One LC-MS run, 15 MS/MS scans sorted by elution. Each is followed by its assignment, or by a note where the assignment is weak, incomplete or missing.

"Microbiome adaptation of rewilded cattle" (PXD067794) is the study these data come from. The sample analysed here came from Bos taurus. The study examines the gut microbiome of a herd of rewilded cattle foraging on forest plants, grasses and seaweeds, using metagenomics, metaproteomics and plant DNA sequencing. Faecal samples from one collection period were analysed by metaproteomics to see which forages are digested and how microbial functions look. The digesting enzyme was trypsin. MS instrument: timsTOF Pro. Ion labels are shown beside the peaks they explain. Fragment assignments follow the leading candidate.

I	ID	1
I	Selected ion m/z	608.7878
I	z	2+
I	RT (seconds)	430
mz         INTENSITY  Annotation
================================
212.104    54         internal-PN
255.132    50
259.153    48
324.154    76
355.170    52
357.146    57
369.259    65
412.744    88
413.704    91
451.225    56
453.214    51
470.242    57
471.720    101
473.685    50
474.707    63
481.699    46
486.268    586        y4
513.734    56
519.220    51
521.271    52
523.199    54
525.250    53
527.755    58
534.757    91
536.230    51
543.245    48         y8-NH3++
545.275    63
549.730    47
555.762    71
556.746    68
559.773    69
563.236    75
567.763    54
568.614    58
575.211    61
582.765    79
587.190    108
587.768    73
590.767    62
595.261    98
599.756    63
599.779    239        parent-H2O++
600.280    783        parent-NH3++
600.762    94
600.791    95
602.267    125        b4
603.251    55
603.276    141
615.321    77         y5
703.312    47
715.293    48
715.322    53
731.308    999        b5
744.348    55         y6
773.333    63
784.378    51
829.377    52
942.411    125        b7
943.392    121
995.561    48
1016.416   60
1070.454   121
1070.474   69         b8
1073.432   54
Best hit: NRW(ox)EEPNQK
Est. probability: 55%
Other candidates: -

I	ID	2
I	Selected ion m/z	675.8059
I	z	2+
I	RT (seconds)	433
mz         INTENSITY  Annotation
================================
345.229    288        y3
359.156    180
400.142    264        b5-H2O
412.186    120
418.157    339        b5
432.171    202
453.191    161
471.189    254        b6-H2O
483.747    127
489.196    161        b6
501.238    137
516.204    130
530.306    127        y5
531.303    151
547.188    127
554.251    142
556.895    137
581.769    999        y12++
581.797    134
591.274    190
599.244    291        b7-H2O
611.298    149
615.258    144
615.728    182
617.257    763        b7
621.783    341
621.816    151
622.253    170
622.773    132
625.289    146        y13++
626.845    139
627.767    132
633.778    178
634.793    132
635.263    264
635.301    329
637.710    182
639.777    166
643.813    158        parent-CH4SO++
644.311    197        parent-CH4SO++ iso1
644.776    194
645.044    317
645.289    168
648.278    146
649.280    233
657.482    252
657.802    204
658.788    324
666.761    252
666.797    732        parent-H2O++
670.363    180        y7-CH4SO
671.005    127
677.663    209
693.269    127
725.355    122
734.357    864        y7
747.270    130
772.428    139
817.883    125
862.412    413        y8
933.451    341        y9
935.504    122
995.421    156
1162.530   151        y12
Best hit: TSGGDAQGM(ox)NAAVR
Est. probability: 99%
Other candidates: -
PTMs: oxidation on M9; Share of listed intensity explained: 45%; Backbone bonds with an ion: 7 of 13; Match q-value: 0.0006; Cleavage: one end was not made by the enzyme

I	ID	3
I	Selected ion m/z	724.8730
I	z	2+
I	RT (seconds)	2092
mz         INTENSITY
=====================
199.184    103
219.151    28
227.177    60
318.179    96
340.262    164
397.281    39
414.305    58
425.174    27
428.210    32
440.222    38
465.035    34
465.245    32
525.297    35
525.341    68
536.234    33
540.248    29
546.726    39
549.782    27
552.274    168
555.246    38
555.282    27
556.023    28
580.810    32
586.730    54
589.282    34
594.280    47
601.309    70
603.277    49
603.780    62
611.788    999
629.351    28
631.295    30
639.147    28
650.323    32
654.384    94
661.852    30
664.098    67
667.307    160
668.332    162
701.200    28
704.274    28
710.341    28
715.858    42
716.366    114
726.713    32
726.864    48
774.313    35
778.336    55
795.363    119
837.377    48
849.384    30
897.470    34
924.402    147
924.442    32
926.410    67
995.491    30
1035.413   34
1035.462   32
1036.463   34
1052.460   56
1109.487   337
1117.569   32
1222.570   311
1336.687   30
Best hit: no confident match

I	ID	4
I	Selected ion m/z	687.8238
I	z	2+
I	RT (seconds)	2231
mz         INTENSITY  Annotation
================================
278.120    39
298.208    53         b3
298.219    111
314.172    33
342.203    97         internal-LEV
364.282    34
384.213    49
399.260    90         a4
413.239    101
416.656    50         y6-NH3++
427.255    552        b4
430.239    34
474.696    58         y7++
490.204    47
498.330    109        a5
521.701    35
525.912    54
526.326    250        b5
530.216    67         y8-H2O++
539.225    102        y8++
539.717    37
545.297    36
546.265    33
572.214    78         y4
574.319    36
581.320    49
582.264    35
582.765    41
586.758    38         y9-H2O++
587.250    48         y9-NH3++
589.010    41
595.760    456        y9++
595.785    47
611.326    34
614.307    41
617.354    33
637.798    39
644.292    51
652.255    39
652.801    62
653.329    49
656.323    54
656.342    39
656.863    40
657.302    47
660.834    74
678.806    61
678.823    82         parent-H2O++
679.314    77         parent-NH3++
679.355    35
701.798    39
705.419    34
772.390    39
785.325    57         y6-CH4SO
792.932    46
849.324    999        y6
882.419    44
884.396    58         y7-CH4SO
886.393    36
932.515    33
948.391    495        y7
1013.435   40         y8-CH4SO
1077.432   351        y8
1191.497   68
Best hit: ALLEVYNM(diox)M(ox)SR
Est. probability: 90%
Other candidates: -
PTMs: dioxidation on M8 and oxidation on M9; Share of listed intensity explained: 69%; Backbone bonds with an ion: 5 of 10; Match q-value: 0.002

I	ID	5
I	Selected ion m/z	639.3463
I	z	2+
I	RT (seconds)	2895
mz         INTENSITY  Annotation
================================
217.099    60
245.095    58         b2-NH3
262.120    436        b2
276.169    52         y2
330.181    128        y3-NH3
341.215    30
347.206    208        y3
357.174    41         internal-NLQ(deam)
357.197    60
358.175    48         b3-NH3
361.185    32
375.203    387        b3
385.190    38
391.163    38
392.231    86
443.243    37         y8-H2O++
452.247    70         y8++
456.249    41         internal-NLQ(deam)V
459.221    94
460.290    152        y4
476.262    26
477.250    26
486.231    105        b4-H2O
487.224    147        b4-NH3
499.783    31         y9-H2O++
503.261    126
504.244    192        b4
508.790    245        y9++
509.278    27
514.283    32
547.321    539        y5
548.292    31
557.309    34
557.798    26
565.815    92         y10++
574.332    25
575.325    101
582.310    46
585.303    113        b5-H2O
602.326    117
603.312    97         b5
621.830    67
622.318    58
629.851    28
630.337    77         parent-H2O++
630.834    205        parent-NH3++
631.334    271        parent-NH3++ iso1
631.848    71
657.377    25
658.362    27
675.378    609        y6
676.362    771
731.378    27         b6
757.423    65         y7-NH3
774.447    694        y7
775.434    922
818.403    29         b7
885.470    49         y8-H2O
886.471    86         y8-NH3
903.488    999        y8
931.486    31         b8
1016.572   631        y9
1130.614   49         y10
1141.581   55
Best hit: FNLQ(deam)VQSLATR
Est. probability: 80%
Other candidates: FNLQVQ(deam)SLATR [15%]

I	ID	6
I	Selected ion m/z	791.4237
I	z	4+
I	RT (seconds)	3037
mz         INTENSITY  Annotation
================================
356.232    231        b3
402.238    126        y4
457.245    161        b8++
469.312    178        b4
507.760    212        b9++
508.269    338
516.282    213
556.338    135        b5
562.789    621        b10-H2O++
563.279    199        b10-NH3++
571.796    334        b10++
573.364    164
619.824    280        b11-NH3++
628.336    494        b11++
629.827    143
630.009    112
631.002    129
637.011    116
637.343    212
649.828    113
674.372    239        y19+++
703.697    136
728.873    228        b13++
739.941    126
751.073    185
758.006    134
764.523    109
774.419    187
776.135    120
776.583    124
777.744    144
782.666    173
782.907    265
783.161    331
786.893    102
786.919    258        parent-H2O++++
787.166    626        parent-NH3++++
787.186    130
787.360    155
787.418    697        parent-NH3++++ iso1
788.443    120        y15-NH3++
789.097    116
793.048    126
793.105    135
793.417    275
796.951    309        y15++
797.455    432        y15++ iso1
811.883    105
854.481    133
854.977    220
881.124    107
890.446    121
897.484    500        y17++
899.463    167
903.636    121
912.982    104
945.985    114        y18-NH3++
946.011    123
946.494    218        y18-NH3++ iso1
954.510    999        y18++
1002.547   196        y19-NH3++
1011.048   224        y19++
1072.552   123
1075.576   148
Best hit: KQVLSNENTQLNSNN(deam)GYLSTVTIKIPASK
Est. probability: 55%
Other candidates: -

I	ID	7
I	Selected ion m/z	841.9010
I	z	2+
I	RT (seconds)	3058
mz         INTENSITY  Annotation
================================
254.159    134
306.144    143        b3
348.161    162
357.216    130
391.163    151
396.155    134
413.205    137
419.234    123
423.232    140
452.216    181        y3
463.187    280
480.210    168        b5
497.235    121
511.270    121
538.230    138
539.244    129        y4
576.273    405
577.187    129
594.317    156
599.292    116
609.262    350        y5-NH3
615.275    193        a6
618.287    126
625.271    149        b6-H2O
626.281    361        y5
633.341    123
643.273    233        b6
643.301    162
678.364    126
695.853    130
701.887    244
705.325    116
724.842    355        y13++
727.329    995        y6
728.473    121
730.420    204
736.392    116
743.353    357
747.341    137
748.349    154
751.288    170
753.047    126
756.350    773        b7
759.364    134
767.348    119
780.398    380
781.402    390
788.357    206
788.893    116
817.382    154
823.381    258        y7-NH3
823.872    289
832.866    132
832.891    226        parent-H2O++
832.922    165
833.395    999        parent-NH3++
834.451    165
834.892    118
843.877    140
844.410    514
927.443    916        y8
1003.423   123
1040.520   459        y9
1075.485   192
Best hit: YAASSYLSLTSSDW(kyn)K
Est. probability: 55%
Other candidates: -

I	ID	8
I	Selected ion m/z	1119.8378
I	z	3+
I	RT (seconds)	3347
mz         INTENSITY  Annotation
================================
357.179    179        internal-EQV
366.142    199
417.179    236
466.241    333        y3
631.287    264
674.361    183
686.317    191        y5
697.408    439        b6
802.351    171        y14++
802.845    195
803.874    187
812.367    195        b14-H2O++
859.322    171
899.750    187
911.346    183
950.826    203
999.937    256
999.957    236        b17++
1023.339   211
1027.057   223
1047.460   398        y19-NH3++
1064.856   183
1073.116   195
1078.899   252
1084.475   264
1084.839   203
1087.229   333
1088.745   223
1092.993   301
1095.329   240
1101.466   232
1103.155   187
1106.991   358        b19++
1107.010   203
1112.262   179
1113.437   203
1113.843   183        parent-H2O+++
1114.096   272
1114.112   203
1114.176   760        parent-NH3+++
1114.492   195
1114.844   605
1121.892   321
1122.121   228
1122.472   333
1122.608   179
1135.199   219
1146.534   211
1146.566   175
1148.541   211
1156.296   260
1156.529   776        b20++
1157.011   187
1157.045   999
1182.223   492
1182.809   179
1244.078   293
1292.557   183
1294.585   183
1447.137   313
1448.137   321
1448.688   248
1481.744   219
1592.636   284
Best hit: RAIEQVYEEEYGSSLEDDVVGDTSGYYQR
Est. probability: 30%
Other candidates: -

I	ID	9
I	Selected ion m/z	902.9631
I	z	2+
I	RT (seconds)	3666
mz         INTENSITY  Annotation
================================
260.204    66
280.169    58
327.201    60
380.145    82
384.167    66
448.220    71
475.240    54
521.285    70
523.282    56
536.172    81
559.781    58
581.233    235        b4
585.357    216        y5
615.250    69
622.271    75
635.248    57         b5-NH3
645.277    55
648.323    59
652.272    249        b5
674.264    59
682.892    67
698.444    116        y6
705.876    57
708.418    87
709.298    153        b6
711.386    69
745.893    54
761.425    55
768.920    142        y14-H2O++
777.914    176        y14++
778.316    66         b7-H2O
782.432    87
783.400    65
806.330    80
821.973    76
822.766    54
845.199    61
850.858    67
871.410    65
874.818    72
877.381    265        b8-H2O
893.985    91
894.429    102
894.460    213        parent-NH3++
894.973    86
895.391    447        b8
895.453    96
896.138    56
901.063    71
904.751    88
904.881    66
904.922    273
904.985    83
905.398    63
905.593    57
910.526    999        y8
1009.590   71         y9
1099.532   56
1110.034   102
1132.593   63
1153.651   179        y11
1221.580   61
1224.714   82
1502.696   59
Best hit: YSQW(ox)AGSVPDLPEVIK
Est. probability: 70%
Other candidates: -

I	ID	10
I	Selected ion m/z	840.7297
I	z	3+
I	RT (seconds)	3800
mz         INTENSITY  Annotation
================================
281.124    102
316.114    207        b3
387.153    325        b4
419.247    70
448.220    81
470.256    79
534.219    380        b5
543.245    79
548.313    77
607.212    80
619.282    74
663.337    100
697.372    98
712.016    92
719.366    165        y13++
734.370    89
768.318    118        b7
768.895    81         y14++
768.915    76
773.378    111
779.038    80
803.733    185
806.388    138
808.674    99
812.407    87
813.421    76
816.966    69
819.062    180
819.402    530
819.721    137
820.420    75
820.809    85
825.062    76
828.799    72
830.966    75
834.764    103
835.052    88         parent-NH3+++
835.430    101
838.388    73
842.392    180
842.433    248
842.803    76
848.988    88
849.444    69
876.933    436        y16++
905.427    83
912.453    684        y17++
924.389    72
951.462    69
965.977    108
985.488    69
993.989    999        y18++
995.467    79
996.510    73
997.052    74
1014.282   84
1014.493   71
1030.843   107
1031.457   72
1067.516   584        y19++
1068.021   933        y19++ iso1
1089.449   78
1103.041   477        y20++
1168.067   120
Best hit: DAEAFYASEVLSTNFKDS(fo)EAAVK
Est. probability: 15%
Other candidates: DAEAFYASEVLS(fo)TNFKDSEAAVK [10%]; DAEAFYASEVLST(fo)NFKDSEAAVK [5%]

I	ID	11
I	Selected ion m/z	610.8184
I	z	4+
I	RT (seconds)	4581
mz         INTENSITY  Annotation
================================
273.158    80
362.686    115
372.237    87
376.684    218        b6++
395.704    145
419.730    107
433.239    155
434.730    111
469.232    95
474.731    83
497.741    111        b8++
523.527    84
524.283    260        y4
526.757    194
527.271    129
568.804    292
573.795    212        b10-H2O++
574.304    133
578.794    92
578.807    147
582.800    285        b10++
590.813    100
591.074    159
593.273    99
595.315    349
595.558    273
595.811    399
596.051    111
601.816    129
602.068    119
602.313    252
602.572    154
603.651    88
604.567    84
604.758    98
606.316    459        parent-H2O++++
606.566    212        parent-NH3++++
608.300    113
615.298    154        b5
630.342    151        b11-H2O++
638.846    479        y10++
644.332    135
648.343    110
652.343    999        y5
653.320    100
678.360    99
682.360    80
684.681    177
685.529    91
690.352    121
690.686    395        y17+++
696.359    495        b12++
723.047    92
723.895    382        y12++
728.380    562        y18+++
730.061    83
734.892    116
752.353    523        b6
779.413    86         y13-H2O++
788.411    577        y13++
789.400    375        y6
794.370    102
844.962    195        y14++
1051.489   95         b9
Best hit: T(fo)KLEDHLEGIINIFHQYSVR
Est. probability: 75%
Other candidates: (fo)-TKLEDHLEGIINIFHQYSVR [10%]

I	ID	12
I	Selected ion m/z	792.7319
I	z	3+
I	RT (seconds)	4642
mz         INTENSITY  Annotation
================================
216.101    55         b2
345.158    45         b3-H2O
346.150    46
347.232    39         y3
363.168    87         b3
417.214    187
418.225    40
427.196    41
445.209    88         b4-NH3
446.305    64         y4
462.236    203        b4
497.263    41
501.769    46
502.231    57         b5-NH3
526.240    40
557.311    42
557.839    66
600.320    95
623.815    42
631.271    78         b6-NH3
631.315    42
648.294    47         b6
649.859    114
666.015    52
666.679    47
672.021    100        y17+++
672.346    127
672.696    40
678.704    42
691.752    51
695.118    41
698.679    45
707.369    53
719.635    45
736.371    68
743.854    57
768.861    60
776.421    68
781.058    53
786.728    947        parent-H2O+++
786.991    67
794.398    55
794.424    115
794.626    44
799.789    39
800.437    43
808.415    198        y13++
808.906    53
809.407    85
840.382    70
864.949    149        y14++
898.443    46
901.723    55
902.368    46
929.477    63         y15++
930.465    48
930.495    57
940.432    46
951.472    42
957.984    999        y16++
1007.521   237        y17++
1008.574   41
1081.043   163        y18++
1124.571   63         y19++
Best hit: QSFVGEIW(diox)DVSLWDHVVSLK
Est. probability: 20%
Other candidates: QSFVGEIWDVSLW(diox)DHVVSLK [20%]

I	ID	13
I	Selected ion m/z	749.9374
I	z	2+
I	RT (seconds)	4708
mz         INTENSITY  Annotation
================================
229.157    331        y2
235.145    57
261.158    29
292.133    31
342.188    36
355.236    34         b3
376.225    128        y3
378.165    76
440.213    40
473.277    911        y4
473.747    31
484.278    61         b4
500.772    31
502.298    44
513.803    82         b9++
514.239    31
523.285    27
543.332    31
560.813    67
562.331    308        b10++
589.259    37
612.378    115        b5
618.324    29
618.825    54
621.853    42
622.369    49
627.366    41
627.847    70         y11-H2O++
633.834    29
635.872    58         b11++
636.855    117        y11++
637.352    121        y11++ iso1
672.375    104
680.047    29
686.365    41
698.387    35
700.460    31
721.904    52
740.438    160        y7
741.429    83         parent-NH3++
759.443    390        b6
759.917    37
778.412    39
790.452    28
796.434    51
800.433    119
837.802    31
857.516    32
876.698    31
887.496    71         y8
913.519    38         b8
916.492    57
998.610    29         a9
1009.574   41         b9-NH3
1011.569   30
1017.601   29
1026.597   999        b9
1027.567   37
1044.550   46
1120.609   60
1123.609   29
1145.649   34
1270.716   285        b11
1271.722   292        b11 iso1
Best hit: LLQEKFPGIPFPL
Est. probability: 99%
Other candidates: -
PTMs: none; Share of listed intensity explained: 72%; Backbone bonds with an ion: 9 of 12; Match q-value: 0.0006; Cleavage: one end was not made by the enzyme

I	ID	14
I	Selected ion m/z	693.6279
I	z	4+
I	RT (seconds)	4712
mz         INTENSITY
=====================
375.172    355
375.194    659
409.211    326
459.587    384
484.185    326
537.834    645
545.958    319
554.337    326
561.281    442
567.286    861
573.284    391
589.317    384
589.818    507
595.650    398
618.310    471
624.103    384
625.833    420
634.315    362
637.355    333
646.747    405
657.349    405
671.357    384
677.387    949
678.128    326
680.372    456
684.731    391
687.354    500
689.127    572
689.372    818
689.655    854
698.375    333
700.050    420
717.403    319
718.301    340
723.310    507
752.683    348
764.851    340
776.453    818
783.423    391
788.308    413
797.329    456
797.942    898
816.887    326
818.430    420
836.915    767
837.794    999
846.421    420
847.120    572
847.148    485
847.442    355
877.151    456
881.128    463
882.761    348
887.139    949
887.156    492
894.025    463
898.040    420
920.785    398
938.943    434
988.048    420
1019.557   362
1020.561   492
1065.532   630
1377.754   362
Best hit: no reliable match

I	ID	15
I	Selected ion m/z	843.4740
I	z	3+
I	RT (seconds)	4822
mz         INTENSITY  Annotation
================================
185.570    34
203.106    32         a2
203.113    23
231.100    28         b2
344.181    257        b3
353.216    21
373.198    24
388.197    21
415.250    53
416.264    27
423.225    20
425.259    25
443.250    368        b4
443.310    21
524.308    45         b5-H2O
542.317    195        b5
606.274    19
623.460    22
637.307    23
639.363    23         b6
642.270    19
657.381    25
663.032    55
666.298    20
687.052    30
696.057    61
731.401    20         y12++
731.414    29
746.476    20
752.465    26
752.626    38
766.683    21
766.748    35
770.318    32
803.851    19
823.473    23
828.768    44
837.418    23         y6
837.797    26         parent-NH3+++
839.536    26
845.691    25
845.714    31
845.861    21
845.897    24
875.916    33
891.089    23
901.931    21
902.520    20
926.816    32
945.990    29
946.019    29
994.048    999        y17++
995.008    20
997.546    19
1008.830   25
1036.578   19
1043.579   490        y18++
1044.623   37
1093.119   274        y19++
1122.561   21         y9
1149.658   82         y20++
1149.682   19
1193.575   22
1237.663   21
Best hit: TELVVPSELVLLLAVDKW(kyn)SQER
Est. probability: 35%
Other candidates: -